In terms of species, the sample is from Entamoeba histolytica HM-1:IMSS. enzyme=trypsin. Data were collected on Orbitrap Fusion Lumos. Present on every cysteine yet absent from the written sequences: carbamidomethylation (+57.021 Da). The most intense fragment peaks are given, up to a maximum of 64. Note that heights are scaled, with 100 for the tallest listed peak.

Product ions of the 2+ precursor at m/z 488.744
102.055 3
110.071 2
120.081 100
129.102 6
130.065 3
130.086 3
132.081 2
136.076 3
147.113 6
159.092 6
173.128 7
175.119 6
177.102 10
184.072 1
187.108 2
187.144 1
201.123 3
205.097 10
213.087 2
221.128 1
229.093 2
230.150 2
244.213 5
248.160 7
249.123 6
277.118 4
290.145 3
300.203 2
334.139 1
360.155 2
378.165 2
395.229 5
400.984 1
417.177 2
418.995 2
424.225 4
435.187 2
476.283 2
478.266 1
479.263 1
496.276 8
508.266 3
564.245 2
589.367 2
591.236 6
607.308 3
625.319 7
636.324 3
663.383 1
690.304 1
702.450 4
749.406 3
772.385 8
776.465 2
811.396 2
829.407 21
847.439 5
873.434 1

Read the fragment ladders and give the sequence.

Precursor: m/z 488.744; charge: 2+; neutral mass: 975.473 Da.

Starting from water plus a proton (19.018), the y series reads from the C-terminus:
y1 147.113: +128.095 = K
y2 248.160: +101.047 = T
y3 395.229: +147.069 = F
y4 496.276: +101.047 = T
y5 625.319: +129.043 = E
y6 772.385: +147.066 = F
y7 829.407: +57.022 = G
Step from the last y ion to MH+: 147.07 = F

The peptide FGFETFTK is the match, with a theoretical mass of 975.470 Da.

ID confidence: secure
Annotated peaks: 102.06 [Imm-E], 120.08 [Imm-F], 129.10 [y(1)-18], 130.09 [y(1)-17], 147.11 [y(1)], 177.10 [a(2)], 205.10 [b(2)], 221.13 [internal TF-28], 230.15 [y(2)-18], 248.16 [y(2)], 249.12 [internal TF], 277.12 [internal FE], 334.14 [internal GFE], 360.16 [internal FET-18], 378.17 [internal FET], 395.23 [y(3)], 435.19 [internal GFET], 478.27 [y(4)-18], 496.28 [y(4)], 564.25 [b(5)-18], 607.31 [y(5)-18], 625.32 [y(5)], 772.39 [y(6)], 811.40 [y(7)-18], 829.41 [y(7)]